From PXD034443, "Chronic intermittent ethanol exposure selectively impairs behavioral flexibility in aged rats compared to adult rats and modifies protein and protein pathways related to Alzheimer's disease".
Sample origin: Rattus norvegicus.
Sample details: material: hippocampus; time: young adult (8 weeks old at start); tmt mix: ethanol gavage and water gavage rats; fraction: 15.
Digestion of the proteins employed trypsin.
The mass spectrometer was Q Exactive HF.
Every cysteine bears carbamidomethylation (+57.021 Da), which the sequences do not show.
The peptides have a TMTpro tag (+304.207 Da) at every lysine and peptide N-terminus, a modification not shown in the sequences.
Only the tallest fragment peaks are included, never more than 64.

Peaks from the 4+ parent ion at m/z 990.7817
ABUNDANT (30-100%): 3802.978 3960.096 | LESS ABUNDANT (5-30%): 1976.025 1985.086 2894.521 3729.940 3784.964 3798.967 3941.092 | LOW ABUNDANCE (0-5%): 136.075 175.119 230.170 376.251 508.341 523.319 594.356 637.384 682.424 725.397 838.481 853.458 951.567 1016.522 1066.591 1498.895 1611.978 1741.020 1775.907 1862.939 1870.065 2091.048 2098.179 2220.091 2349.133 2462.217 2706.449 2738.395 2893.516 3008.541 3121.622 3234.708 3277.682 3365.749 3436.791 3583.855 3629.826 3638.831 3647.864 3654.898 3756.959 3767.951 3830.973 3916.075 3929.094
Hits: {"AFAMIIDKLEEDISSSMTNSTAASRPPVTLR": "high"}
Elemental formula: C159[13C]14H289N41[15N]4O55S2; Monoisotopic mass: 3959.0993 Da; Backbone bonds with an ion: 16 of 30; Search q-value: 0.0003; Protein match: Poly(rC) binding protein 2 (Pcbp2, A0A8I6AP00); Residues: 71-101; Species: Rattus norvegicus; Order not fixed by the main ion series: S15-R25, P26-L30
Assigned peaks: 175.119 y1+, 376.251 b1+, 523.319 b2+, 594.356 b3+, 682.424 y6+, 725.397 b4+, 838.481 b5+, 951.567 b6+, 1066.591 b7+, 1498.895 b8+, 1611.978 b9+, 1741.020 b10+, 1775.907 y17+, 1862.939 y18+, 1870.065 b11+, 1976.025 y19+, 1985.086 b12+, 2091.048 y20+, 2098.179 b13+, 2220.091 y21+, 2349.133 y22+, 2462.217 y23+, 2894.521 y24+, 3654.898 b29-H2O+, 3767.951 b30-H2O+, 3960.096 prec+